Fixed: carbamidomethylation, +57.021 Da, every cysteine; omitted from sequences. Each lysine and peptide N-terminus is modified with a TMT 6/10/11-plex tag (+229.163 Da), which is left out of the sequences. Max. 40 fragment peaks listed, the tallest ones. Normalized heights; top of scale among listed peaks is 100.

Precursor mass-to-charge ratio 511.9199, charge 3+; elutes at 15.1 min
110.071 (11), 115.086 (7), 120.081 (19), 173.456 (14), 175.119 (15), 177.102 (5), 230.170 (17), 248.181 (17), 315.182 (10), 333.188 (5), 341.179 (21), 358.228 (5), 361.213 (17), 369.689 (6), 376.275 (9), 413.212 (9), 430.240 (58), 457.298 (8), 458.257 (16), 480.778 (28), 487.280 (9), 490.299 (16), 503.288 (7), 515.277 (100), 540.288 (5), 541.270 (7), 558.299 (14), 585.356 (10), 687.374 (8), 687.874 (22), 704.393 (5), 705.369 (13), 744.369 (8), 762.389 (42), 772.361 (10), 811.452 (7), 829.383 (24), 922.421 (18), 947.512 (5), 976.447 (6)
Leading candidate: GGGGGPCGFQPASR (confidence 0.99)
Mods: only the fixed ones | Calculated monoisotopic mass: 1532.7357 Da | Error: +1.4 ppm | Matched intensity: 64% | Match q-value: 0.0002 | From protein: Transcriptional regulator protein Pur-beta (PURB, Q96QR8) | Species: Homo sapiens | Neutral mass: 1532.738 Da | Residues whose order the peaks leave open: G1-G4, A12-S13
What each peak is: 120.081 -> imm(F), 175.119 -> y_1, 230.170 -> cleaved tag, 315.182 -> y_3-H2O, 333.188 -> y_3, 413.212 -> y_4-NH3, 430.240 -> y_4, 458.257 -> b_4, 487.280 -> a_5, 515.277 -> b_5, 540.288 -> y_5-H2O, 541.270 -> y_5-NH3, 558.299 -> y_5, 705.369 -> y_6, 744.369 -> a_7, 762.389 -> y_7, 772.361 -> b_7, 829.383 -> b_8, 922.421 -> y_8, 976.447 -> b_9

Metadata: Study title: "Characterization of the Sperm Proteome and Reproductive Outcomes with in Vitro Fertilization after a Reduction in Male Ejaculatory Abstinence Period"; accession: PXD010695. Species of origin: Homo sapiens. The sample: material: sperm from semen; clinical group: normal. The enzyme used for digestion was trypsin. The spectra come from Orbitrap Fusion, and fragmentation was by HCD.